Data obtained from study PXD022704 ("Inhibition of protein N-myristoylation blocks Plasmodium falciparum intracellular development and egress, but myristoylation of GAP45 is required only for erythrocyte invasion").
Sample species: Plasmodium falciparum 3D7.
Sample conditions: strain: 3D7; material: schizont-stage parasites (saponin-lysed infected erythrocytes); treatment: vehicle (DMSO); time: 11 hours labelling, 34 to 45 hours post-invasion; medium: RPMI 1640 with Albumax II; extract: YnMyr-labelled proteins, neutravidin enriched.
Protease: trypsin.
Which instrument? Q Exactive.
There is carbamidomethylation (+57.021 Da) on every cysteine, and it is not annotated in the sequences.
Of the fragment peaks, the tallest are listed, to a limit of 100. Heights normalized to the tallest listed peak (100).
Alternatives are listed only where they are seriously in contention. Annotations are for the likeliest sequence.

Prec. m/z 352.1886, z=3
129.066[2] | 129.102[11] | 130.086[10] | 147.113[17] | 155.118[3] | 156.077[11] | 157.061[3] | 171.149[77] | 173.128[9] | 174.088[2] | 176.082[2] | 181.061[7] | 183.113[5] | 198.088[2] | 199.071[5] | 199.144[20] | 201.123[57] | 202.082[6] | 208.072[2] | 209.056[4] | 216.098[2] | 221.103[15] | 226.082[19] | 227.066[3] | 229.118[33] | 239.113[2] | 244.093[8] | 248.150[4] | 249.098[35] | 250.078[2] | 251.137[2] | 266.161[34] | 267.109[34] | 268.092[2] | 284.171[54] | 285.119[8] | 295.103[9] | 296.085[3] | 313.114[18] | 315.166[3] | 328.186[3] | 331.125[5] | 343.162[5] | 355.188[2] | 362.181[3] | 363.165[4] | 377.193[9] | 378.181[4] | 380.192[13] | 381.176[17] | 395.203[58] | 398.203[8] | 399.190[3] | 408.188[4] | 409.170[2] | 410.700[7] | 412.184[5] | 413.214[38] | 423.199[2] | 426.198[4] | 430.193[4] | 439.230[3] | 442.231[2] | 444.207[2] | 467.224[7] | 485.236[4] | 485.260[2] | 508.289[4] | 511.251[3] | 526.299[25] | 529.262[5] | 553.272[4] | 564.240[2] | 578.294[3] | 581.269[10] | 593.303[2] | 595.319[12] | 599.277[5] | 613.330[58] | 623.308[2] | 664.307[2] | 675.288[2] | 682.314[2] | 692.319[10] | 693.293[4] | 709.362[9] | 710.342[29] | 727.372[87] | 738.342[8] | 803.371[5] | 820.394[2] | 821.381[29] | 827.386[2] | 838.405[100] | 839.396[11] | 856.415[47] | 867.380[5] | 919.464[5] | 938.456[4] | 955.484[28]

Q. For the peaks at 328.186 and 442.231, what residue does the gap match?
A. The distance between the peaks is 114.045, which fits the residue mass of asparagine (N), 114.043.

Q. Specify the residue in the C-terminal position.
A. Residue: lysine (K).

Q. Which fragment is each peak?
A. 147.11 y1, 284.17 y2, 413.21 y3, 526.30 y4, 613.33 y5, 727.37 y6, 856.42 y7, 955.48 y8, 199.14 b2, 328.19 b3, 442.23 b4, 529.26 b5, 129.10 y1-H2O, 130.09 y1-NH3, 266.16 y2-H2O, 395.20 y3-H2O, 508.29 y4-H2O, 595.32 y5-H2O, 709.36 y6-H2O, 710.34 y6-NH3, 355.19 y6-H2O²⁺, 838.41 y7-H2O, 839.40 y7-NH3, 938.46 y8-NH3, 511.25 b5-H2O, 171.15 a2, 173.13 int SI-CO, 174.09 int NS-CO, 183.11 int SI-H2O, 201.12 int SI, 202.08 int NS, 216.10 int EN-CO, 226.08 int EN-H2O, 229.12 int VE, 239.11 int EH-CO, 244.09 int EN, 249.10 int EH-H2O, 267.11 int EH, 313.11 int ENS-H2O, 315.17 int NSI, 331.13 int ENS, 343.16 int VEN, 362.18 int IEH-H2O, 380.19 int IEH, 430.19 int VENS, 444.21 int ENSI, 467.22 int SIEH

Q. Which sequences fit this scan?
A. VVENSIEHK (0.99)

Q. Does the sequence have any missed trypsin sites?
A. No missed sites.

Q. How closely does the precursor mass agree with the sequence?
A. Since the calculated m/z is 352.1891, the error works out to -1.4 ppm.

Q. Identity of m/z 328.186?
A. The m/z 328.186 peak is b3, meaning the first 3 residues (VVE), charge 1+.

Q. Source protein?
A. Merozoite surface protein 1 (MSP1, Q8I0U8), residues 778 to 786.